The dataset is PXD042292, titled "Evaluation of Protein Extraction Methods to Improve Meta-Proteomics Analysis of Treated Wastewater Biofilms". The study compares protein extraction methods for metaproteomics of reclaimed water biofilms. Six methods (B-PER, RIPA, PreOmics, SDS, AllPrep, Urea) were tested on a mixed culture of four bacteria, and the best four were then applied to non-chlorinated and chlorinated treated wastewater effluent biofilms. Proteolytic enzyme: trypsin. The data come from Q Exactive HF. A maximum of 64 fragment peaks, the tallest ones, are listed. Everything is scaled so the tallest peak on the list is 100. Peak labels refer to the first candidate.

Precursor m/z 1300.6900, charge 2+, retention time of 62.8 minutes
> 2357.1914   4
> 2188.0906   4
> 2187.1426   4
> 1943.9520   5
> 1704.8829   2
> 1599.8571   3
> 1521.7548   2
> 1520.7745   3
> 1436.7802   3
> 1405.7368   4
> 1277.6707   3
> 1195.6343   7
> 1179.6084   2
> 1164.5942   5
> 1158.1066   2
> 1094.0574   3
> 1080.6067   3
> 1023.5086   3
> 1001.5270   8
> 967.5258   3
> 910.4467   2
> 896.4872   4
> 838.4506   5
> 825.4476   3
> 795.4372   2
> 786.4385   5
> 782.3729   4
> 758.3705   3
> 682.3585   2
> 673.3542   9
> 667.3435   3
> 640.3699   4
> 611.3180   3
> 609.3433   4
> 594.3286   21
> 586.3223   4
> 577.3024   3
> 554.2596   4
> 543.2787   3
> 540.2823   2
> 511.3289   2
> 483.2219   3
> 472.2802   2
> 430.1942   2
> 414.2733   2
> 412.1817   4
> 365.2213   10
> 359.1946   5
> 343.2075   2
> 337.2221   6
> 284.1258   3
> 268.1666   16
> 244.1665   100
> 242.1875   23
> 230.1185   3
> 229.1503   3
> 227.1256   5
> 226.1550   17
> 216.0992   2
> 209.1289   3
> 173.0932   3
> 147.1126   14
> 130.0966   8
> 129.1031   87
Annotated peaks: 147.1126: y1; 244.1665: y2; 359.1946: y3; 472.2802: y4; 586.3223: y5; 673.3542: y6; 786.4385: y7; 1001.5270: y9; 1164.5942: y10; 1277.6707: y11; 1405.7368: y12; 1520.7745: y13; 1704.8829: y15; 1094.0574: y20++; 1158.1066: y21++; 173.0932: b2; 414.2733: b4; 511.3289: b5; 640.3699: b6; 825.4476: b8; 896.4872: b9; 967.5258: b10; 1080.6067: b11; 1195.6343: b12; 1436.7802: b14; 1599.8571: b15; 2357.1914: b22; 129.1031: y1-H2O; 226.1550: y2-H2O; 1943.9520: y18-NH3; 268.1666: b3-H2O; 216.0992: int. SQ; 242.1875: int. LK; 284.1258: int. PEG; 412.1817: int. PEGQ; 430.1942: int. SNLD; 483.2219: int. PEGQA; 554.2596: int. PEGQAA
Top hit: ATLKPEGQAALDQLYSQLSNLDPK - 99%
Formula: C114H186N30O39
Calculated mass: 2599.3493 Da
Error: +6.2 ppm
Intensity explained: 77%
Bond coverage: 20 of 23
Observed mass: 2599.365 Da
Order not fixed by the main ion series: A1-T2, G7-Q8, S16-Q17